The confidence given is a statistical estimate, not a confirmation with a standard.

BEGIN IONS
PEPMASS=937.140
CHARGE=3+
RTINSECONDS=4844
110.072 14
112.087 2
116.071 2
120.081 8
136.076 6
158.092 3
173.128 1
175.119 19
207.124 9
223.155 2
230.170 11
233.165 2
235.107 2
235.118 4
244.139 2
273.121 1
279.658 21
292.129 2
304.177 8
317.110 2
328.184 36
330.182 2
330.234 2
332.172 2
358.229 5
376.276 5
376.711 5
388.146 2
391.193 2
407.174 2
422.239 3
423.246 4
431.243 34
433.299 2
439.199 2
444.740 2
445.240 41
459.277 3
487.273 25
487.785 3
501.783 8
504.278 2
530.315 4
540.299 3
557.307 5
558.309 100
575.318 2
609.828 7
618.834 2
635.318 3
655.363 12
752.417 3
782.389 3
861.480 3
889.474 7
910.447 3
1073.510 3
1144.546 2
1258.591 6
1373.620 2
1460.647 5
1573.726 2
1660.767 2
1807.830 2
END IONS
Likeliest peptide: (tmt)-QEAPPHIFSISDNAYQFMLTDR
How sure: 0.99
Not ruled out: nothing close
Calculated mass: 2808.3744 Da | Explained intensity: 72% | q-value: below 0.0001 | Observed mass: 2808.398 Da
Fragment ions: 110.072 -> H immonium | 112.087 -> R-NH3 immonium | 120.081 -> F immonium | 136.076 -> Y immonium | 158.092 -> y1-NH3 | 175.119 -> y1 | 207.124 -> int PH-CO | 230.170 -> whole tag | 235.107 -> int FS | 235.118 -> int PH | 273.121 -> y2-NH3 | 292.129 -> int YQ | 317.110 -> int SDN | 330.234 -> a1 | 332.172 -> int PPH | 358.229 -> b1 | 388.146 -> int SDNA | 391.193 -> y3 | 407.174 -> int QFM | 439.199 -> int YQF | 445.240 -> b6 2+ | 459.277 -> a2 | 487.273 -> b2 | 501.783 -> b7 2+ | 504.278 -> y4 | 530.315 -> a3 | 540.299 -> b3-H2O | 558.309 -> b3 | 575.318 -> b8 2+ | 609.828 -> b9-H2O 2+ | 618.834 -> b9 2+ | 635.318 -> y5 | 655.363 -> b4 | 752.417 -> b5 | 782.389 -> y6 | 861.480 -> a6 | 889.474 -> b6 | 910.447 -> y7 | 1073.510 -> y8 | 1144.546 -> y9 | 1258.591 -> y10 | 1373.620 -> y11 | 1460.647 -> y12 | 1573.726 -> y13 | 1660.767 -> y14 | 1807.830 -> y15

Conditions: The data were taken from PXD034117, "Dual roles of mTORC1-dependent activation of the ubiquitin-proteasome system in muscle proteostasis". Biological source: Mus musculus. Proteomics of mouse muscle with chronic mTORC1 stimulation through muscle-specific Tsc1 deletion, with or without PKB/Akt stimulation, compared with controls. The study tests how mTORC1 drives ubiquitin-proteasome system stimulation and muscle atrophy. Gastrocnemius or tibialis anterior lysed in SDC, trypsin digested, TMT 10-plex labeled, high-pH fractionated into 12 fractions; nanoLC (EASY-nLC 1000, C18, 90 min gradient) on Q Exactive HF, HCD. Sample details: material: skeletal muscle. Peptides were produced with trypsin as the protease. MS instrument: Q Exactive HF.